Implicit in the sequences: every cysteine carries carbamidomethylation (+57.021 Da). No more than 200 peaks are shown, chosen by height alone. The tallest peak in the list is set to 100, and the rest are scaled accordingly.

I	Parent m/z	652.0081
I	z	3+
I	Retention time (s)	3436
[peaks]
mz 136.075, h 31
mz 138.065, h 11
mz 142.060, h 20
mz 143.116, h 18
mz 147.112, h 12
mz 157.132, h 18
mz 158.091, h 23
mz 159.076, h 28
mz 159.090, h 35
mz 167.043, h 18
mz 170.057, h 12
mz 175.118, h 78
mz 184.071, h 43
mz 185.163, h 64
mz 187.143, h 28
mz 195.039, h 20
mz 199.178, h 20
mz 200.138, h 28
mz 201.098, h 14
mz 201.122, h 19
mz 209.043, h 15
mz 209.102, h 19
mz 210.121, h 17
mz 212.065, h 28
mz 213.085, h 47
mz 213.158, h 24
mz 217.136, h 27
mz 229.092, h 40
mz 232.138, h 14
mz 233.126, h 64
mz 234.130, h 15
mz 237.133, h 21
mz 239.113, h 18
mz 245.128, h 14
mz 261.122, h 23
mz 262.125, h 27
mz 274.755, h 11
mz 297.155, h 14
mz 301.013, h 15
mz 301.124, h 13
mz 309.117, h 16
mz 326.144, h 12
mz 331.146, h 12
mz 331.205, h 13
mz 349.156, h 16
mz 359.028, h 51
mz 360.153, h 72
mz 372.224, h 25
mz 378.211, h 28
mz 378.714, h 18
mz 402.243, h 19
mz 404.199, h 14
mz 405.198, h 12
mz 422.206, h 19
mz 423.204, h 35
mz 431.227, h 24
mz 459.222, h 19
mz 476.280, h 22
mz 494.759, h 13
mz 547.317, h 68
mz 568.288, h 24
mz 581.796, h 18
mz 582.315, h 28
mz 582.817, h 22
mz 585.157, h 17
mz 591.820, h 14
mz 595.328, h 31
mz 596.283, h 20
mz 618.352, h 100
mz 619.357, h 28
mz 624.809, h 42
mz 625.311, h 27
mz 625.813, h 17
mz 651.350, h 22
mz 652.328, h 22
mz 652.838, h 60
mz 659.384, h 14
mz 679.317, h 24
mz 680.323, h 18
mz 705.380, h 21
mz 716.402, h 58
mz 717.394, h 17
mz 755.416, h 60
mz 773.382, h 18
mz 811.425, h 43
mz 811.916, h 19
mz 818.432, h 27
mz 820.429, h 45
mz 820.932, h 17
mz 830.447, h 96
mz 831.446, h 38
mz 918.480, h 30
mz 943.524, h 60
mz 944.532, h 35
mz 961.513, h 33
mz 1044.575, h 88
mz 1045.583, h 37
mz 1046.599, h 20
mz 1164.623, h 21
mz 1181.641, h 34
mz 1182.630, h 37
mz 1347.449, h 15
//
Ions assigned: y1-NH3 = 158.09; a2 = 159.08; y1 = 175.12; y2 = 232.14; b3-H2O = 297.16; y3 = 331.21; int PDF = 360.15; y4 = 402.24; int PDFV = 459.22; y12-H2O++ = 582.32; y12-H2O++ isotope = 582.82; int PDFVH = 596.28; y7 = 659.38; y14-H2O++ = 705.38; y8 = 716.40; b7 = 773.38; y16-H2O++ = 811.43; y16-NH3++ = 811.92; y16++ = 820.43; y16++ isotope = 820.93; y9 = 830.45; y9 isotope = 831.45; y10 = 943.52; y10 isotope = 944.53; y11 = 1044.58; y11 isotope = 1045.58; y12-NH3 = 1164.62; y12 = 1181.64
Top candidate: DAKPDFVHTLNGSGLAVGR [secure, 99%]
Molecular formula: C85H136N26O27
Calculated monoisotopic mass: 1953.0068 Da
Mass error: -2.2 ppm
Matched intensity: 34%
Protein match: Serine--tRNA ligase (serS, A0A0K2GAW0)
Protein positions: 375-393
Neutral mass: 1953.002 Da
Residues whose order the peaks leave open: D1-K3, P4-V7, S13-L15

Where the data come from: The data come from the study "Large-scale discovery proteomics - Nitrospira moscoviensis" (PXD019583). This one is from Nitrospira moscoviensis. Sample details: run type: fraction series; strain: M-1; genome: NZ_CP011801.1; material: cells; medium: NOB mineral salts medium with nitrite; setting: membrane bioreactor, steady state; extract: soluble protein fraction, high pH reversed-phase fractionated; fraction: high pH fraction 6. Protein cleavage by trypsin. MS/MS acquired on Q Exactive.